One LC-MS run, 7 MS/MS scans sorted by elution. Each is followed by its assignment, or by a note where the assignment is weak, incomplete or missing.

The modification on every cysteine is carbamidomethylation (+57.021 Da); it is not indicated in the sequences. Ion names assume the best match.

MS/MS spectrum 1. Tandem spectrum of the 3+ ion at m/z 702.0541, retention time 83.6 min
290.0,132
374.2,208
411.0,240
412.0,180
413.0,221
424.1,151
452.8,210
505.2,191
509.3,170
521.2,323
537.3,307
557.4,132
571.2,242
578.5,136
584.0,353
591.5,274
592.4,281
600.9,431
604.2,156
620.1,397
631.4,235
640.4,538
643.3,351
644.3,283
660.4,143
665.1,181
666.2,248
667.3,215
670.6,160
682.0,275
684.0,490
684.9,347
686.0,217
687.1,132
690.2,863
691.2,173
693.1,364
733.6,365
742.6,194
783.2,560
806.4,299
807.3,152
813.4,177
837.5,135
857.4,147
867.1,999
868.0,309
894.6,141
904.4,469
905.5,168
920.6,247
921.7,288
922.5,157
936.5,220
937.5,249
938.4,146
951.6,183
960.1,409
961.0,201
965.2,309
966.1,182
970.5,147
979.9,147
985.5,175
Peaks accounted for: y3 +QAR 374.2, y4 +M(+15.99) 521.2, y5 +V 620.1, y7 +VS 806.4, y17++ 867.1, y19++ +SV 960.1, b16++ 742.6, b20++ 965.2, b6-H2O 537.3, b13-H2O++ 584.0, b16-H2O++ 733.6, b17-H2O++ 783.2, b14-H2O++ or a7 640.4, y7 isotope 807.3
Candidate sequences:
- LASVPSLTGSAISLVSVM(+15.99)QAR selected as M+1 (40%)
- none of these (60%)
Precursor neutral mass: 2103.140 Da (M+1 peak)

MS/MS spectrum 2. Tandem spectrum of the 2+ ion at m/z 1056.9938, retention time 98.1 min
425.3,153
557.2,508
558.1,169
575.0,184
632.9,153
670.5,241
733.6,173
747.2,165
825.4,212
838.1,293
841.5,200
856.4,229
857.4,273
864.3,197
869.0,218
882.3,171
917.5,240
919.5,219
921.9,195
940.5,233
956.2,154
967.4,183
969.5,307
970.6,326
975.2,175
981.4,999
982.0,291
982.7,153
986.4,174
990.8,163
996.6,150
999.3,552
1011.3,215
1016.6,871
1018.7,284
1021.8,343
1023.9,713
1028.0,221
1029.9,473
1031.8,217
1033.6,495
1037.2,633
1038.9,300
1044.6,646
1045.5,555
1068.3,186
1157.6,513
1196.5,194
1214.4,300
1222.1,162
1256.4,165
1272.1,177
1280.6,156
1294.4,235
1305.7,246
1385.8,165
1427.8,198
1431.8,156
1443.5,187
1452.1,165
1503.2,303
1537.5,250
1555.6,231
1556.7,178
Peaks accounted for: y5 557.2, y6 +L 670.5, y8 +AD 856.4, y10 +GM 1044.6, y11 +L 1157.6, b9 1068.3, b11 +GM 1256.4, b14 +ADL 1555.6, y5 isotope 558.1, b14 isotope 1556.7
Candidate sequences:
- ETMDM(+15.99)LAFLGMADLPGVER selected as M+1 (20%)
- ETM(+15.99)DMLAFLGMADLPGVER selected as M+1 (15%)
- none of these (65%)
Precursor neutral mass: 2111.973 Da (M+1 peak)

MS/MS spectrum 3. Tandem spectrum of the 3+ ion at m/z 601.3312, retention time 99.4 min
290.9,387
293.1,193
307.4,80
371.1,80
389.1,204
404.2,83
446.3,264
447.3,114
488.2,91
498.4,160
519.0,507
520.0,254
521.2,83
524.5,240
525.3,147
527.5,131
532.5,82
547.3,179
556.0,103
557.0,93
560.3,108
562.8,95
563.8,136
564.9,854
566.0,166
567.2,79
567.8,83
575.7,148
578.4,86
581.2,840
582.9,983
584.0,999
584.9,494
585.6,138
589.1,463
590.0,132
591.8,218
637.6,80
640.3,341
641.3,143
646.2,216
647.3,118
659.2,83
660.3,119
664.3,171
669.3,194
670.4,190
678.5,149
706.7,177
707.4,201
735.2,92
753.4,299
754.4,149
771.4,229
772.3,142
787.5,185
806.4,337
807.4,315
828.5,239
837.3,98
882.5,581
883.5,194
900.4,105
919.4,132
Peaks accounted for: y3 +ELK 389.1, y4 +G 446.3, y6 +SL 646.2, y7 +C 806.4, y10++ +LEL 581.2, y14++ 787.5, b7 640.3, b8 +L 753.4, b9 +E 882.5, b10++ +L 498.4, b11++ +C 578.4, b13++ +SL 678.5, b15++ +GE 771.4, y3-H2O 371.1, b7 isotope 641.3, y6 isotope 647.3, b8 isotope 754.4, b9 isotope 883.5
Candidate sequences:
- AGVLDAILELCSLGELK selected as M+1 (99%)
Precursor neutral mass: 1800.972 Da (M+1 peak)

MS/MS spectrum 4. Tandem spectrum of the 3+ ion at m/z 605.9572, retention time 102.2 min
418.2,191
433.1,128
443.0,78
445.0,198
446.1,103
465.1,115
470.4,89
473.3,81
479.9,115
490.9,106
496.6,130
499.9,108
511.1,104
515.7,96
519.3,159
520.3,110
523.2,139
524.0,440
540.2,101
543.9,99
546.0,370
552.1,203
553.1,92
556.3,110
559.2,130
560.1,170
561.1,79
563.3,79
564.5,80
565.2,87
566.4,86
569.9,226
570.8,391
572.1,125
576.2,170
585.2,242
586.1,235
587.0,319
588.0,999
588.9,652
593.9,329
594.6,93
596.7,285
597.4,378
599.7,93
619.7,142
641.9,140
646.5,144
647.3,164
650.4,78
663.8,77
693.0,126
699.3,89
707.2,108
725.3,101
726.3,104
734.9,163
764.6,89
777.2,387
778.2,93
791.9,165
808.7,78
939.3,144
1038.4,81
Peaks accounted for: y4 418.2, y6 +DI 646.5, y7 +M 777.2, y10++ +VDV 546.0, y12++ +FF 693.0, b6 725.3, b8 +VD 939.3, b8++ 470.4, b9 +V 1038.4, b10++ +M 585.2, b12++ +DI 699.3, b13++ +A 734.9, b5-H2O 560.1, b6-H2O 707.2, precursor-H2O+++ 599.7, b5-H2O isotope 561.1, y7 isotope 778.2
Candidate sequences:
- EDADFFVDVMDIALSK selected as M+1 (90%)
Precursor neutral mass: 1814.850 Da (M+1 peak)

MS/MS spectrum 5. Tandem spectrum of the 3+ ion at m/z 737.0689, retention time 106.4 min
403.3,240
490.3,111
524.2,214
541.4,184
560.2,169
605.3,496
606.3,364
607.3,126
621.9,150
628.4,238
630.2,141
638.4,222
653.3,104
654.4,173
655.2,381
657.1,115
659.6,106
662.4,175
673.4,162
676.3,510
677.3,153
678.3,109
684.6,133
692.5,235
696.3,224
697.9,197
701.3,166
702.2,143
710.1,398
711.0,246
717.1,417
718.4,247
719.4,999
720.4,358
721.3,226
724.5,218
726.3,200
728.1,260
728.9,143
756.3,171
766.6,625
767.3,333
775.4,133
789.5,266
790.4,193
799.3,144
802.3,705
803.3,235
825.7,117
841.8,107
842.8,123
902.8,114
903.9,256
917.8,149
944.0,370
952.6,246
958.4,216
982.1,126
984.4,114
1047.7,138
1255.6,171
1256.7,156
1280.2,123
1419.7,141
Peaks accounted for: y3 +VER 403.3, y4 +S 490.3, y5 +D 605.3, y6 +A 676.3, y7 +L 789.5, y9++ +EY 541.4, y14++ 799.3, y15++ +S 842.8, y19++ 1047.7, b5 524.2, b7 +SL 724.5, b12 1255.6, b12++ 628.4, b13++ +Y 710.1, b14++ +L 766.6, b15++ +A 802.3, b18-H2O++ 944.0, y8 or b18++ 952.6, y6 isotope 677.3, b12 isotope 1256.7
Candidate sequences:
- LILLASLSDSLEYLADSVER selected as M+2 (99%)
Precursor neutral mass: 2208.185 Da (M+2 peak)

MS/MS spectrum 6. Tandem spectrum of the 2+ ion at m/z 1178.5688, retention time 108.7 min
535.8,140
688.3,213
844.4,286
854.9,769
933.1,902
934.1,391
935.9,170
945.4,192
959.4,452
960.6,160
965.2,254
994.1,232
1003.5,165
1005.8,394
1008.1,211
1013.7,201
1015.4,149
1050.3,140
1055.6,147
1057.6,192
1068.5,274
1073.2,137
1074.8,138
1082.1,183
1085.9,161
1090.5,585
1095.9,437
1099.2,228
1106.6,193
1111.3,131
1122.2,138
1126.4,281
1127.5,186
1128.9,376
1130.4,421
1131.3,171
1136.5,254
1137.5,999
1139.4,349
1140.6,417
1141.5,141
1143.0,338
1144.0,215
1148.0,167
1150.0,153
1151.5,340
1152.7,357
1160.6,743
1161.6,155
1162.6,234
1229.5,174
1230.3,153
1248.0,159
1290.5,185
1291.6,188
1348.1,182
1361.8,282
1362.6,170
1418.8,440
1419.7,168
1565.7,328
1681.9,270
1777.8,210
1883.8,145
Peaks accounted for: y6 688.3, y8 +GV 844.4, y9 +D 959.4, y10 +M 1090.5, y12 +TV 1290.5, y14 +GA 1418.8, y15 +F 1565.7, y20++ 1085.9, y17-NH3 1777.8, y9 isotope 960.6, y12 isotope 1291.6, y14 isotope 1419.7
Candidate sequences:
- NALDFNDFGATVMDGVTELLGR selected as M+1 (90%)
Precursor neutral mass: 2355.123 Da (M+1 peak)

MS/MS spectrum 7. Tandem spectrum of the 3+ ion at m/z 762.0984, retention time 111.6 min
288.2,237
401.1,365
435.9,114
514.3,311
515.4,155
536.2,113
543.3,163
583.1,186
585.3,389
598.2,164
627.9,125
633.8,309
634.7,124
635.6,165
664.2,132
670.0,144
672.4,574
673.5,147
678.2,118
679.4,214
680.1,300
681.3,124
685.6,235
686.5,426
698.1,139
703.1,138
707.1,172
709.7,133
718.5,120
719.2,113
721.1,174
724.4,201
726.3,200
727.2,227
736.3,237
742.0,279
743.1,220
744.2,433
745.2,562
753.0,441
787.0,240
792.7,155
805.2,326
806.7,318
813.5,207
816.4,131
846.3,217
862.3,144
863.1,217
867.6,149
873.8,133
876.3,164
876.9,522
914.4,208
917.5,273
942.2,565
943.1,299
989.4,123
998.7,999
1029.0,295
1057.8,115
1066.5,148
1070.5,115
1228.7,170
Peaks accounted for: y2 +LR 288.2, y3 +L 401.1, y4 +L 514.3, y5 +A 585.3, y6 +S 672.4, y14++ 736.3, y15++ +L 792.7, b8 813.5, b16++ 806.7, b19++ +SAL 942.2, b20++ +L 998.7, b20-H2O++ 989.4, y13++ or b14++ 685.6, b9 or y8 914.4, y6 isotope 673.5
Candidate sequences:
- LVDDVSALTLAEAAELSALLLR selected as M+1 (90%)
Precursor neutral mass: 2283.273 Da (M+1 peak)

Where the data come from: Enzyme: trypsin. Note that fragmentation was by CID. Fragments were measured at unit resolution, so match them within 0.5 m/z.